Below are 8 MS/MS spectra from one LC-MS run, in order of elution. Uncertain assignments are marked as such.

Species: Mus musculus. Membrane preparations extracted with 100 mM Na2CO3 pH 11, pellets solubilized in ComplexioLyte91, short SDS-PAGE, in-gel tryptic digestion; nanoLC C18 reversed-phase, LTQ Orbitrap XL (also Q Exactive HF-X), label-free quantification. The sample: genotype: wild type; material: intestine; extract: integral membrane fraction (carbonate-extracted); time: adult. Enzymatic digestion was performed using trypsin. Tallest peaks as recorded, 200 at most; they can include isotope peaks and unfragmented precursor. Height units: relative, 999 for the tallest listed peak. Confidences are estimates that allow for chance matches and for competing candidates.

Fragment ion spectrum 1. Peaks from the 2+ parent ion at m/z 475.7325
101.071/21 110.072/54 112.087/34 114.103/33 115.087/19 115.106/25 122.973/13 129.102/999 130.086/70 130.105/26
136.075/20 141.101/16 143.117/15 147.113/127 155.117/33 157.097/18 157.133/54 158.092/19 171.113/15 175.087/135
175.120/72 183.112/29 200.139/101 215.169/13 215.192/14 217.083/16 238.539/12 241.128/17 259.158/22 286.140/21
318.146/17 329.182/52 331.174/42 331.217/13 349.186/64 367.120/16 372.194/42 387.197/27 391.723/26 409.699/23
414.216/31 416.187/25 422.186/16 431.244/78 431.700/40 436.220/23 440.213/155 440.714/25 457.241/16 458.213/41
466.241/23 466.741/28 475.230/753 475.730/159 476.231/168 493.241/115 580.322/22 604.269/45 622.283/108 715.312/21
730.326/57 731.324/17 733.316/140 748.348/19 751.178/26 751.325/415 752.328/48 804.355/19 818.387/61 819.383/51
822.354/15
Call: AKEEGSW(+15.99)K
Posterior probability: 90%
Next best: none
Modified residues: oxidation on W7
Monoisotopic mass: 949.4505 Da
Matched intensity: 72%
Backbone bonds with an ion: 7 of 7
Protein match: Sodium/potassium-transporting ATPase subunit beta-1 (Atp1b1, P14094)
Fragment assignments: {"129.102": "y1-H2O", "130.086": "y1-NH3", "130.105": "y1-H2O isotope", "147.113": "y1", "183.112": "b2-NH3", "200.139": "b2", "329.182": "b3", "331.174": "y2-H2O", "349.186": "y2", "431.700": "y7-NH3 2+", "436.220": "y3", "440.213": "y7 2+", "440.714": "y7 2+ isotope", "475.230": "y4-H2O", "475.730": "prec 2+", "476.231": "prec 2+ isotope", "493.241": "y4", "604.269": "y5-H2O", "622.283": "y5", "733.316": "y6-H2O", "751.325": "y6", "752.328": "y6 isotope", "804.355": "b7"}

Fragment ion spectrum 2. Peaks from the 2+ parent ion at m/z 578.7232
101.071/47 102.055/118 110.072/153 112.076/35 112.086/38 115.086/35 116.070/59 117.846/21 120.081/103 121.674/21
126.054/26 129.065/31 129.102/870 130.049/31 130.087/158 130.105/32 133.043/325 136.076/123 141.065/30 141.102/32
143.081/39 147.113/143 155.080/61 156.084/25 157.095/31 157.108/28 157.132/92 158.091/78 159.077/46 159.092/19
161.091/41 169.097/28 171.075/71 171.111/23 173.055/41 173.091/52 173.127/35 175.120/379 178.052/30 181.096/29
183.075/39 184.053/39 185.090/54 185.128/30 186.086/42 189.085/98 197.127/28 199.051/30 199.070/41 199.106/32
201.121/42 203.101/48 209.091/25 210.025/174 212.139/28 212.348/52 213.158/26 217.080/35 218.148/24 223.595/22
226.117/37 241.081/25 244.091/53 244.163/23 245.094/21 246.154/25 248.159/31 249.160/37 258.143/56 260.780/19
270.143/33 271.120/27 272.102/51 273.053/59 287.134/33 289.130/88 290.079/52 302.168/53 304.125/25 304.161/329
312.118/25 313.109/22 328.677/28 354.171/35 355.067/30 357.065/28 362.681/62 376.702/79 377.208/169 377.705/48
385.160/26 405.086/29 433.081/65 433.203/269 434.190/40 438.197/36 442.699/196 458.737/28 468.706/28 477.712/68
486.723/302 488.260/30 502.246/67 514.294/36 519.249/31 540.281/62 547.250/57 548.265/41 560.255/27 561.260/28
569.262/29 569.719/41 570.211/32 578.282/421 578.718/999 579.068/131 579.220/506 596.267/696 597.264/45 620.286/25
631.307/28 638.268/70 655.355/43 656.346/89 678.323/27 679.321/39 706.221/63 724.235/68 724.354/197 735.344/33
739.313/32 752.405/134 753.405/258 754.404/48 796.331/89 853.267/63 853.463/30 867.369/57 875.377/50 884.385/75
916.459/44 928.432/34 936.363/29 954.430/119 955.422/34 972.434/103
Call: C(+39.99)EC(+57.02)KYEER
Posterior probability: 75%
Next best: none
Fragment assignments: {"102.055": "Imm-E", "112.086": "Imm-R-NH3", "133.043": "Imm-C(cam)", "136.076": "Imm-Y", "157.108": "y1-H2O", "158.091": "y1-NH3", "159.092": "y1-NH3 isotope", "175.120": "y1", "273.053": "b2", "287.134": "y2-NH3", "304.161": "y2", "354.171": "y5-NH3 2+", "362.681": "y5 2+", "405.086": "a3", "433.081": "b3", "433.203": "y3", "434.190": "y6-NH3 2+", "442.699": "y6 2+", "569.719": "prec-H2O 2+", "570.211": "prec-NH3 2+", "578.718": "prec 2+", "579.220": "prec 2+ isotope", "596.267": "y4", "706.221": "b5-H2O", "724.235": "b5", "724.354": "y5", "853.267": "b6", "867.369": "y6-NH3", "884.385": "y6"}

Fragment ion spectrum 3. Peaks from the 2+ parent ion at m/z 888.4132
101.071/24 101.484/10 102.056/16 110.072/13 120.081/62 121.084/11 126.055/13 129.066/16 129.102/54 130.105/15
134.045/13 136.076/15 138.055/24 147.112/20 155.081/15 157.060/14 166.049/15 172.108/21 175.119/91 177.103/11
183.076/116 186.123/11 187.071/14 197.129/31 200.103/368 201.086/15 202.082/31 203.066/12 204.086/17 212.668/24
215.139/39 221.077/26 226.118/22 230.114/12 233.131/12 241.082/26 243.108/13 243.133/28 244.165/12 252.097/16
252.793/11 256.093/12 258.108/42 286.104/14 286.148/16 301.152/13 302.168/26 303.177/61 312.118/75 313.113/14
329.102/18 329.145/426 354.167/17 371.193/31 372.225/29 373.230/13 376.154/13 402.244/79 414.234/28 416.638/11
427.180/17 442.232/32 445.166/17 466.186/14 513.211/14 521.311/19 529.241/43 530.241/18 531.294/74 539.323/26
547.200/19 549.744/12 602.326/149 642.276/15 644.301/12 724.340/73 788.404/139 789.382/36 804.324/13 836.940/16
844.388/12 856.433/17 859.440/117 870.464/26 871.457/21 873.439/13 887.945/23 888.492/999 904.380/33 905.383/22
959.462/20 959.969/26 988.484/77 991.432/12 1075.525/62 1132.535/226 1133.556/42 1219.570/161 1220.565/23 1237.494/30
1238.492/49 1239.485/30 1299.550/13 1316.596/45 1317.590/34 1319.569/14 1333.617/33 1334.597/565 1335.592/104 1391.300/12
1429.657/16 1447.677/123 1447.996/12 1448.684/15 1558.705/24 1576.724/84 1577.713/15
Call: AQEIN(+0.98)SGSEAWAEVQR
Posterior probability: 99%
Next best: none
Modified residues: deamidation on N5
Monoisotopic mass: 1774.8122 Da
Matched intensity: 58%
Backbone bonds with an ion: 13 of 15
Protein match: Aminopeptidase NAALADL1 (Naaladl1, Q7M758)
Fragment assignments: {"101.071": "Imm-Q", "102.056": "Imm-E", "172.108": "a2", "175.119": "y1", "183.076": "b2-NH3", "200.103": "b2", "201.086": "internal EA", "203.066": "internal N(+0.98)S", "215.139": "internal EI-CO", "230.114": "internal QE-CO", "243.133": "internal EI", "258.108": "internal QE", "286.148": "y2-NH3", "301.152": "a3", "303.177": "y2", "312.118": "b3-NH3", "329.145": "b3", "371.193": "internal QEI", "402.244": "y3", "414.234": "a4", "442.232": "b4", "602.326": "y5", "724.340": "y13 2+", "788.404": "y6", "844.388": "y15-NH3 2+", "859.440": "y7", "988.484": "y8", "1075.525": "y9", "1132.535": "y10", "1219.570": "y11", "1220.565": "y11 isotope", "1316.596": "y12-H2O", "1317.590": "y12-H2O isotope", "1334.597": "y12", "1335.592": "y12 isotope", "1429.657": "y13-H2O", "1447.677": "y13", "1448.684": "y13 isotope", "1558.705": "y14-H2O", "1576.724": "y14"}

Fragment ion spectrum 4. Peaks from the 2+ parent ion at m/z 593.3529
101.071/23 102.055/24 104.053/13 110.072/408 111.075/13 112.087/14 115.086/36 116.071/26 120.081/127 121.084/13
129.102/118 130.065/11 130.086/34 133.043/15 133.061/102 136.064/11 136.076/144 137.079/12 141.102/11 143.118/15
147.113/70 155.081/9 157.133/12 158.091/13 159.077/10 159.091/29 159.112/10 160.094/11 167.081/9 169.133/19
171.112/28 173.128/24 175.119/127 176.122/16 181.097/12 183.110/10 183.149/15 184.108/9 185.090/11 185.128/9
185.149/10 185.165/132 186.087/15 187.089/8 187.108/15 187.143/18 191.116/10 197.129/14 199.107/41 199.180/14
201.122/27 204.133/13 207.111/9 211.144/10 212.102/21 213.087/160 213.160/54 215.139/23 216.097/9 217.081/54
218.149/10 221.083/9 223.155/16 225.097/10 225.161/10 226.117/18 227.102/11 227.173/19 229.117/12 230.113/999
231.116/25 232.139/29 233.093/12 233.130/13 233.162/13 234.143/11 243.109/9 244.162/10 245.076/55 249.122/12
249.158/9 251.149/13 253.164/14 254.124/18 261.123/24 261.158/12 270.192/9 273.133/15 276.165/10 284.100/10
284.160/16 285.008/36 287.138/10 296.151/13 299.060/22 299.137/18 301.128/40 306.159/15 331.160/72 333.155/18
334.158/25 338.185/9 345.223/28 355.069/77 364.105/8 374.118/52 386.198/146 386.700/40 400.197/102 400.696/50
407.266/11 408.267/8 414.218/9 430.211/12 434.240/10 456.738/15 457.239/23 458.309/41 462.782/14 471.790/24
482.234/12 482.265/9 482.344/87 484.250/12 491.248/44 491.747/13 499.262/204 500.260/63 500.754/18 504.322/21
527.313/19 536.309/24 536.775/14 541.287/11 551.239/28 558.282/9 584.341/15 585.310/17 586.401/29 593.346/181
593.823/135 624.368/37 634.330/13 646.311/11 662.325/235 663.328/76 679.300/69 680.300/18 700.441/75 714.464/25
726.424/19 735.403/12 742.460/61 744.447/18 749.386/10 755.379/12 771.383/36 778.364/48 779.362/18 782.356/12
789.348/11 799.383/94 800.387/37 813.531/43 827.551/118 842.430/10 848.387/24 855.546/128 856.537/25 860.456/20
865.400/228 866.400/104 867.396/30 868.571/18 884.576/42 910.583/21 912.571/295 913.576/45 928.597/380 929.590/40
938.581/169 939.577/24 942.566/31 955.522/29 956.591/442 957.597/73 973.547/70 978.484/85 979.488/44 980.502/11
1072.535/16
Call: VILRPYLTPN
Posterior probability: 99%
Next best: none
Modified residues: none
Monoisotopic mass: 1184.6917 Da
Matched intensity: 37%
Backbone bonds with an ion: 7 of 9
Protein match: Aminopeptidase N (Anpep, P97449)
Fragment assignments: {"112.087": "Imm-R-NH3", "133.061": "y1", "136.076": "Imm-Y", "137.079": "Imm-Y isotope", "185.165": "a2", "212.102": "y2-H2O", "213.087": "y2-NH3", "213.160": "b2", "230.113": "y2", "231.116": "y2 isotope", "331.160": "y3", "482.344": "b4", "584.341": "prec-H2O 2+", "714.464": "a6", "742.460": "b6", "827.551": "a7", "855.546": "b7", "860.456": "y7", "928.597": "a8", "938.581": "b8-H2O", "939.577": "b8-H2O isotope", "956.591": "b8", "957.597": "b8 isotope", "973.547": "y8"}

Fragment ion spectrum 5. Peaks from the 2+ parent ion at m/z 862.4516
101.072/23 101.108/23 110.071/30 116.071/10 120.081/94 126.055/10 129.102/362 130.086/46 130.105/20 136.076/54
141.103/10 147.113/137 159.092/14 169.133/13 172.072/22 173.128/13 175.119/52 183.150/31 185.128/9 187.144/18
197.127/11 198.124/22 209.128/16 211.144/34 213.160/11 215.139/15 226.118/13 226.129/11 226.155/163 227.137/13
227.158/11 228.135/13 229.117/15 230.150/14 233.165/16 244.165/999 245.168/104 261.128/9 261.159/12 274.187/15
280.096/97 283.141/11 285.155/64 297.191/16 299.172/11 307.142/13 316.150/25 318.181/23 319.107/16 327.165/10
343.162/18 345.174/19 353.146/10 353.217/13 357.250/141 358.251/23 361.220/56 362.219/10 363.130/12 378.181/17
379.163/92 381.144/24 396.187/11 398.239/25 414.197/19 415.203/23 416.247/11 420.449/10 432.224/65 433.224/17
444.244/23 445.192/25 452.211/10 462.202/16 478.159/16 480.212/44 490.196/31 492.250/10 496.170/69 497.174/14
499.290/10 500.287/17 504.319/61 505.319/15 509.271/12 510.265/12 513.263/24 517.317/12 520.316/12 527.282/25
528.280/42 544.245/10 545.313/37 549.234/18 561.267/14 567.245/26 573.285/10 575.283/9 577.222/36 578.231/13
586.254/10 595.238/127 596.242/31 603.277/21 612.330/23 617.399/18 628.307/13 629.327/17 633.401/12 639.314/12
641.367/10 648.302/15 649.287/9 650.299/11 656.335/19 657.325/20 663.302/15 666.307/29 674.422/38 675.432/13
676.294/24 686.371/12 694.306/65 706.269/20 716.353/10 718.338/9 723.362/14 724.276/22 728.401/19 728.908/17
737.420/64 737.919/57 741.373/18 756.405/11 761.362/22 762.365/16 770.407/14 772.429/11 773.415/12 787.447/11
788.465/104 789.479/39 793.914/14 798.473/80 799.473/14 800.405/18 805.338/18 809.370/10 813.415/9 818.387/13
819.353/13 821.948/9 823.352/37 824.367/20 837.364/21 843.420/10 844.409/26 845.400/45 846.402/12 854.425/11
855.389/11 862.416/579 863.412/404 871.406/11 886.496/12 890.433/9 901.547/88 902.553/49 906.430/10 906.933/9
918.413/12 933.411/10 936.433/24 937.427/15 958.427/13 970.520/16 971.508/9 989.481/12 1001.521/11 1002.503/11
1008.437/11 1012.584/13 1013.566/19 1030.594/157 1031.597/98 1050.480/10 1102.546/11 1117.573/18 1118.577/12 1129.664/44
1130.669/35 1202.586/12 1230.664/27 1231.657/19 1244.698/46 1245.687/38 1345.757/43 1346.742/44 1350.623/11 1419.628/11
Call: VC(+47.98)KTDVEINGLFIPK
Posterior probability: 90%
Next best: none
Modified residues: trioxidation on C2
Monoisotopic mass: 1722.8862 Da
Matched intensity: 58%
Backbone bonds with an ion: 13 of 14
Protein match: Cytochrome P450 3A13 (Cyp3a13, Q64464)
Fragment assignments: {"101.108": "Imm-K", "120.081": "Imm-F", "129.102": "y1-H2O", "130.086": "y1-NH3", "130.105": "y1-H2O isotope", "147.113": "y1", "172.072": "internal NG", "183.150": "internal IP-CO", "211.144": "internal IP", "226.155": "y2-H2O", "227.137": "y2-NH3", "227.158": "y2-H2O isotope", "228.135": "internal IN", "229.117": "internal VE", "230.150": "internal KT", "233.165": "internal LF-CO", "244.165": "y2", "245.168": "y2 isotope", "261.159": "internal LF", "280.096": "internal C(+47.98)K", "285.155": "internal ING", "316.150": "internal TDV", "318.181": "internal GLF", "327.165": "internal KTD-H2O", "345.174": "internal KTD", "357.250": "y3", "358.251": "y3 isotope", "363.130": "internal C(+47.98)KT-H2O", "379.163": "b3", "381.144": "internal C(+47.98)KT", "398.239": "internal INGL", "414.197": "internal EING", "432.224": "internal NGLF", "433.224": "internal NGLF isotope", "444.244": "internal KTDV", "445.192": "internal TDVE", "462.202": "b4-H2O", "480.212": "b4", "496.170": "internal C(+47.98)KTD", "497.174": "internal C(+47.98)KTD isotope", "504.319": "y4", "505.319": "y4 isotope", "567.245": "a5", "577.222": "b5-H2O", "578.231": "b5-H2O isotope", "595.238": "b5", "596.242": "b5 isotope", "617.399": "y5", "666.307": "a6", "674.422": "y6", "675.432": "y6 isotope", "676.294": "b6-H2O", "694.306": "b6", "737.420": "y13 2+", "737.919": "y13 2+ isotope", "788.465": "y7", "805.338": "b7-H2O", "823.352": "b7", "901.547": "y8", "902.553": "y8 isotope", "918.413": "b8-H2O", "936.433": "b8", "1012.584": "y9-H2O", "1013.566": "y9-NH3", "1030.594": "y9", "1031.597": "y9 isotope", "1050.480": "b9", "1129.664": "y10", "1130.669": "y10 isotope", "1202.586": "b11-H2O", "1244.698": "y11", "1350.623": "b12-NH3"}

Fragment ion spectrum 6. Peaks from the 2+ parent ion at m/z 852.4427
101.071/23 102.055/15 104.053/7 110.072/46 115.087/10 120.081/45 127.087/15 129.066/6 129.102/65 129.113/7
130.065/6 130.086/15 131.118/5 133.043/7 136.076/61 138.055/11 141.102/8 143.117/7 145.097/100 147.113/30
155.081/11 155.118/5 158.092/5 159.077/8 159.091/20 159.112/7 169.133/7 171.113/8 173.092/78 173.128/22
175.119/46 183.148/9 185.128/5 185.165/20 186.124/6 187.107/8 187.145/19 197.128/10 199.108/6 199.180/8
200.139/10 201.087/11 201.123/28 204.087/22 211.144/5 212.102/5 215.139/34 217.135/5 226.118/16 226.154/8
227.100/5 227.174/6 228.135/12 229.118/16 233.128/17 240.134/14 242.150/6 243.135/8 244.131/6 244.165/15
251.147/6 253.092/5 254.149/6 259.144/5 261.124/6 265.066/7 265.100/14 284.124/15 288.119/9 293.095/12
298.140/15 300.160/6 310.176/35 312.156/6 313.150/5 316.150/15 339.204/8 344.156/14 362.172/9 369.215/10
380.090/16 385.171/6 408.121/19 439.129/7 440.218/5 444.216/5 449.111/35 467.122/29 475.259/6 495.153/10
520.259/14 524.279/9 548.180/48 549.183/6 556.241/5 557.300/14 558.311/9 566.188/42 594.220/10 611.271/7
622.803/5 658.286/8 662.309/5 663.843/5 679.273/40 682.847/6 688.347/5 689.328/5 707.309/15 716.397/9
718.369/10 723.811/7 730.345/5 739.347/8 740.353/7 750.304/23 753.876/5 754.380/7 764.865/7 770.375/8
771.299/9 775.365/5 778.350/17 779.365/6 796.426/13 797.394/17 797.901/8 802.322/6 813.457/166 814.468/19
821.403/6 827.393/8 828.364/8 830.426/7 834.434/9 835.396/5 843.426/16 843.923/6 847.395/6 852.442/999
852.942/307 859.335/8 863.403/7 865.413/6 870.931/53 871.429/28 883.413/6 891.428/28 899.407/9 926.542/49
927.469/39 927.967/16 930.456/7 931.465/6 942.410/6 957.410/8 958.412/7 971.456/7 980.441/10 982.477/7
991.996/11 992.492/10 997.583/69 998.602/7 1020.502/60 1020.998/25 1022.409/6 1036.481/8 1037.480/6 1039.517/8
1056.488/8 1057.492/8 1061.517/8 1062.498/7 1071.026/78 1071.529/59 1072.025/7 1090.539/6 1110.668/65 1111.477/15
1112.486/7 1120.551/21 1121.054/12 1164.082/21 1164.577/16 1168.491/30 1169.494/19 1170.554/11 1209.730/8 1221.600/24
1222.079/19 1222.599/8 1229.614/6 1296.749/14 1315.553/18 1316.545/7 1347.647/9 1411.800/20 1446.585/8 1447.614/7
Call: M(+15.99)YD(-18.01)SVLALPGALQATR
Posterior probability: 65%
Next best: none
Fragment assignments: {"101.071": "Imm-Q", "104.053": "Imm-M", "129.113": "Imm-R", "136.076": "Imm-Y", "158.092": "y1-NH3", "175.119": "y1", "226.118": "internal PGA", "242.150": "internal GAL", "259.144": "y2-NH3", "284.124": "internal D(-18.01)SV", "293.095": "b2-H2O", "339.204": "internal ALPG", "408.121": "b3", "475.259": "y4", "495.153": "b4", "594.220": "b5", "707.309": "b6", "716.397": "y7", "778.350": "b7", "796.426": "y8-NH3", "813.457": "y8", "814.468": "y8 isotope", "843.426": "prec-H2O 2+", "843.923": "prec-H2O 2+ isotope", "852.442": "prec 2+", "852.942": "prec 2+ isotope", "891.428": "b8", "926.542": "y9", "997.583": "y10", "1110.668": "y11", "1209.730": "y12", "1229.614": "b12", "1296.749": "y13"}

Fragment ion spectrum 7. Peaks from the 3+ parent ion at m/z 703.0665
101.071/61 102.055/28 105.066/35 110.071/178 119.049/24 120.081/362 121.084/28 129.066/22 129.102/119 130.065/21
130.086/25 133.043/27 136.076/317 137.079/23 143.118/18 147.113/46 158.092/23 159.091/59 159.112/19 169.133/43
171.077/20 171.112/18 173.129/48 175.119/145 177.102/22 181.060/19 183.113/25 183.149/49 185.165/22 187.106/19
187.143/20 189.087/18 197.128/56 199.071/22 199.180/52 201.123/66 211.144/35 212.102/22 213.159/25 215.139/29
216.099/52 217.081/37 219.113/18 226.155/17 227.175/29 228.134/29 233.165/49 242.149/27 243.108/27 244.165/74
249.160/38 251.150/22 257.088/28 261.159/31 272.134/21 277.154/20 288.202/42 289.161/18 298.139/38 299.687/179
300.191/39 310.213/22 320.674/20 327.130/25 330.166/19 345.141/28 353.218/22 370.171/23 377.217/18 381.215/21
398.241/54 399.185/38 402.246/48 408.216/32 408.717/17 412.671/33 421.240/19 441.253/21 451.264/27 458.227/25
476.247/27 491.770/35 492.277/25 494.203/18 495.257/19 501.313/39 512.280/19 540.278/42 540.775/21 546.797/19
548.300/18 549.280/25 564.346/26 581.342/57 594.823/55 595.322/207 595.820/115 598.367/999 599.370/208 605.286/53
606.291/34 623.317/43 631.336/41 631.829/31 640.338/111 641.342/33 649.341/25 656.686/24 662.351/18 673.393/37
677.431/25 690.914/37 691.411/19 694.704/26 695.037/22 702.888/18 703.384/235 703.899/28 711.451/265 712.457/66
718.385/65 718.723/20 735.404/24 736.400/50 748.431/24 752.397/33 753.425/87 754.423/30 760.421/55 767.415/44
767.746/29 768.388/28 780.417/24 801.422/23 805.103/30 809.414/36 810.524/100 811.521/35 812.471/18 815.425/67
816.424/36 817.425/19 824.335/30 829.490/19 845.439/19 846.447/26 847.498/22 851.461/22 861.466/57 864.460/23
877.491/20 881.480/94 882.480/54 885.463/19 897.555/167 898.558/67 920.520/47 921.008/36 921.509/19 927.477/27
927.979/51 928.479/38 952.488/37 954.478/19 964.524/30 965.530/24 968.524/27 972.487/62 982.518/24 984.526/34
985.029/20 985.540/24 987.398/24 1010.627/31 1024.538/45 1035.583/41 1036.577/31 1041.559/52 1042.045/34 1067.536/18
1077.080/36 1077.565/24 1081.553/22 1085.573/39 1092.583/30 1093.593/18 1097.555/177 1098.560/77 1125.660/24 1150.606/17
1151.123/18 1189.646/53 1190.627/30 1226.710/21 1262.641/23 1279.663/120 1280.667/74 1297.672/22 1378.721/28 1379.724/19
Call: K(+27.99)LQNQLQTDLSVIPVINR
Posterior probability: 15%
Next best: (+27.99)-KLQNQLQTDLSVIPVINR (prob. 15%)
These differ only in where the modification sits.
Fragment assignments, taking the likeliest candidate: {"101.071": "Imm-Q", "129.102": "a1", "158.092": "y1-NH3", "159.112": "internal SV-CO", "169.133": "internal PV-CO", "173.129": "internal LS-CO", "175.119": "y1", "183.113": "internal LS-H2O", "183.149": "internal IP-CO", "185.165": "internal VI-CO", "187.106": "internal SV", "189.087": "internal TD-CO", "197.128": "internal PV", "199.071": "internal TD-H2O", "201.123": "internal LS", "211.144": "internal IP", "213.159": "internal VI", "217.081": "internal TD", "228.134": "internal IN", "242.149": "internal LQ", "243.108": "internal QN", "272.134": "y2-NH3", "289.161": "y2", "299.687": "y5 2+", "300.191": "internal LSV", "310.213": "internal VIP", "320.674": "b5 2+", "327.130": "internal QTD-H2O", "330.166": "internal TDL", "345.141": "internal QTD", "377.217": "b6 2+", "381.215": "b3-NH3", "398.241": "b3", "402.246": "y3", "441.253": "b7 2+", "458.227": "internal LQTD", "491.770": "b8 2+", "495.257": "b4-NH3", "501.313": "y4", "512.280": "b4", "540.278": "b9-H2O 2+", "540.775": "b9-H2O 2+ isotope", "549.280": "b9 2+", "581.342": "y5-NH3", "598.367": "y5", "599.370": "y5 isotope", "623.317": "b5-NH3", "640.338": "b5", "641.342": "b5 isotope", "649.341": "b11 2+", "711.451": "y6", "712.457": "y6 isotope", "735.404": "b6-H2O", "736.400": "b6-NH3", "753.425": "b6", "754.423": "b6 isotope", "810.524": "y7", "811.521": "y7 isotope", "864.460": "b7-NH3", "881.480": "b7", "882.480": "b7 isotope", "897.555": "y8", "898.558": "y8 isotope", "964.524": "b8-H2O", "965.530": "b8-H2O isotope", "982.518": "b8", "1010.627": "y9", "1097.555": "b9", "1098.560": "b9 isotope", "1125.660": "y10", "1226.710": "y11", "1279.663": "b11-H2O", "1280.667": "b11-H2O isotope", "1297.672": "b11", "1378.721": "b12-H2O", "1379.724": "b12-H2O isotope"}

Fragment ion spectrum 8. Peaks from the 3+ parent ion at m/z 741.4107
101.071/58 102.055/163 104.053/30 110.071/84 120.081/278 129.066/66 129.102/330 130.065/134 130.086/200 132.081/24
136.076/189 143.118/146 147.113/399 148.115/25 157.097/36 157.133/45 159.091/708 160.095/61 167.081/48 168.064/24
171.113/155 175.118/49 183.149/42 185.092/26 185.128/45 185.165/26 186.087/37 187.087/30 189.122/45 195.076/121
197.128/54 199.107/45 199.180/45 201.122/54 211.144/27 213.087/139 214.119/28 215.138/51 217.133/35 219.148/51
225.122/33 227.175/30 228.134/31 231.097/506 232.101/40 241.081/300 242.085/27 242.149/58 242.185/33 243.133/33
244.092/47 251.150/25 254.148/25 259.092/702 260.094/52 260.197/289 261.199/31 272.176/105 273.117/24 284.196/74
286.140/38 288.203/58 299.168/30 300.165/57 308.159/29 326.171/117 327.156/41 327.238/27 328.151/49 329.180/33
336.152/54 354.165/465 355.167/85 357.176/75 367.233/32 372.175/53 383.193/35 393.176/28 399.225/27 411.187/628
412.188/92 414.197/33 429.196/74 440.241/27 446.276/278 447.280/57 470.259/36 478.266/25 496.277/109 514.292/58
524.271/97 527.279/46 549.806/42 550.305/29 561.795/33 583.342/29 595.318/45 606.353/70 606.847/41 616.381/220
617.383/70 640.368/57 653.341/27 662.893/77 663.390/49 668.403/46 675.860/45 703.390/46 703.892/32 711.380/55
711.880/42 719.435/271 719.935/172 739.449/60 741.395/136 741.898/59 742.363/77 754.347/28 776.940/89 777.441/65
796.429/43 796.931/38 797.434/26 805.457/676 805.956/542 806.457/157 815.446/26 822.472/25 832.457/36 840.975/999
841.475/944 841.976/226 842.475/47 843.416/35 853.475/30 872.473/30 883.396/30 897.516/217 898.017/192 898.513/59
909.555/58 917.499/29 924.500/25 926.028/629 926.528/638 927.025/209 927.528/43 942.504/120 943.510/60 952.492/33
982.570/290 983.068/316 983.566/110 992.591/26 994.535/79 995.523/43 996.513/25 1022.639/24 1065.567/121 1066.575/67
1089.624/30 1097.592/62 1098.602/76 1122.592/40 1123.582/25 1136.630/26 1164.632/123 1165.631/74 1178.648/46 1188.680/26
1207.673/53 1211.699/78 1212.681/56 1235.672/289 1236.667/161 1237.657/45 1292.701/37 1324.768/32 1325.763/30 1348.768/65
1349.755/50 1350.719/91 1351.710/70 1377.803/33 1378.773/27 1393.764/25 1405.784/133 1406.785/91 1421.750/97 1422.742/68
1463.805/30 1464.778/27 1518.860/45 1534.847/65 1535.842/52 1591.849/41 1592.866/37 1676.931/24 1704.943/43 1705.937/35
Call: EELGLAGDLILRPNN(+0.98)GIWIK
Posterior probability: 90%
Next best: EELGLAGDLILRPN(+0.98)NGIWIK (prob. 10%)
These differ only in where the modification sits.
Modified residues: deamidation on N15
Monoisotopic mass: 2221.2107 Da
Matched intensity: 68%
Backbone bonds with an ion: 15 of 19
Fragment assignments, taking the likeliest candidate: {"101.071": "internal AG-CO", "102.055": "a1", "129.066": "internal AG", "129.102": "y1-H2O", "130.086": "y1-NH3", "143.118": "internal LG-CO", "147.113": "y1", "148.115": "y1 isotope", "157.133": "internal LA-CO", "159.091": "Imm-W", "160.095": "Imm-W isotope", "171.113": "internal LG", "185.128": "internal LA", "199.180": "internal LI-CO", "215.138": "internal EL-CO", "225.122": "internal EL-H2O", "227.175": "internal LI", "231.097": "a2", "232.101": "a2 isotope", "241.081": "b2-H2O", "242.085": "b2-H2O isotope", "242.149": "internal GLA", "242.185": "y2-H2O", "243.133": "internal EL", "244.092": "internal AGD", "259.092": "b2", "260.094": "b2 isotope", "260.197": "y2", "261.199": "y2 isotope", "284.196": "internal LGL", "286.140": "internal GDL", "354.165": "b3-H2O", "355.167": "b3-H2O isotope", "357.176": "internal LAGD", "372.175": "b3", "399.225": "internal GDLI", "411.187": "b4-H2O", "412.188": "b4-H2O isotope", "429.196": "b4", "446.276": "y3", "447.280": "y3 isotope", "524.271": "b5-H2O", "549.806": "y9 2+", "550.305": "y9 2+ isotope", "606.353": "y10 2+", "616.381": "y5", "617.383": "y5 isotope", "662.893": "y11 2+", "663.390": "y11 2+ isotope", "719.435": "y12 2+", "719.935": "y12 2+ isotope", "776.940": "y13 2+", "777.441": "y13 2+ isotope", "805.457": "y14 2+", "805.956": "y14 2+ isotope", "806.457": "y14 2+ 2nd isotope", "832.457": "y15-NH3 2+", "840.975": "y15 2+", "841.475": "y15 2+ isotope", "841.976": "y15 2+ 2nd isotope", "842.475": "y15 2+ 3rd isotope", "897.516": "y16 2+", "898.017": "y16 2+ isotope", "898.513": "y16 2+ 2nd isotope", "926.028": "y17 2+", "926.528": "y17 2+ isotope", "927.025": "y17 2+ 2nd isotope", "927.528": "y17 2+ 3rd isotope", "942.504": "y8", "943.510": "y8 isotope", "982.570": "y18 2+", "983.068": "y18 2+ isotope", "983.566": "y18 2+ 2nd isotope", "1098.602": "y9", "1324.768": "y11", "1325.763": "y11 isotope"}